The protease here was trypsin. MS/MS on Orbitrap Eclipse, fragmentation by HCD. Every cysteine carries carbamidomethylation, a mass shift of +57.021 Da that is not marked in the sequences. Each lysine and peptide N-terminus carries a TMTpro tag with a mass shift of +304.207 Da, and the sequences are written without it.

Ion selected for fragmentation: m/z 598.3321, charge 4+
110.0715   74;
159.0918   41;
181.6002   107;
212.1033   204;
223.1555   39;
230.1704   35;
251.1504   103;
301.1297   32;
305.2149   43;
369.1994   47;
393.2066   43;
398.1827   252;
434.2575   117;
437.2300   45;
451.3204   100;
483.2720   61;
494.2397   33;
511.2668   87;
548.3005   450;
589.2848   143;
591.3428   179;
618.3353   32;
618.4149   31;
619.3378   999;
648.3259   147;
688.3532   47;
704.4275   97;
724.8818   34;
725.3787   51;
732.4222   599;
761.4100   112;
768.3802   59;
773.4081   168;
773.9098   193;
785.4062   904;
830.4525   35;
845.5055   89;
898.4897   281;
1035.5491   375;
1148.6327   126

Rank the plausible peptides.
- ENALLPNWLHLPVGYHGR 0.99

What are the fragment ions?
- 110.0715: Imm-H
- 159.0918: Imm-W
- 212.1033: int. PN
- 223.1555: int. LH-CO
- 251.1504: int. LH
- 301.1297: int. NW
- 305.2149: whole tag
- 369.1994: y3
- 393.2066: y7++
- 398.1827: int. PNW
- 434.2575: b1
- 437.2300: int. WLH
- 511.2668: int. LPNW
- 548.3005: b2
- 589.2848: y5
- 591.3428: a3
- 619.3378: b3
- 648.3259: int. PNWLH
- 688.3532: y6
- 704.4275: a4
- 724.8818: y12++
- 725.3787: y12++ 13C
- 732.4222: b4
- 761.4100: int. PNWLHL
- 768.3802: y7-NH3
- 773.4081: y13++
- 773.9098: y13++ 13C
- 785.4062: y7
- 845.5055: b5
- 898.4897: y8
- 1035.5491: y9
- 1148.6327: y10

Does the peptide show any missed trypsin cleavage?
Count: 0.

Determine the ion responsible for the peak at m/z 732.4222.
The ion b4 accounts for m/z 732.4222: the first 4 residues (ENAL), charge 1+.

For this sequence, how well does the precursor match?
The calculated m/z is 598.3318, so the error is +0.6 ppm.

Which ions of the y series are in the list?
y3, y5, y6, y7, y8, y9, y10, y12 and y13.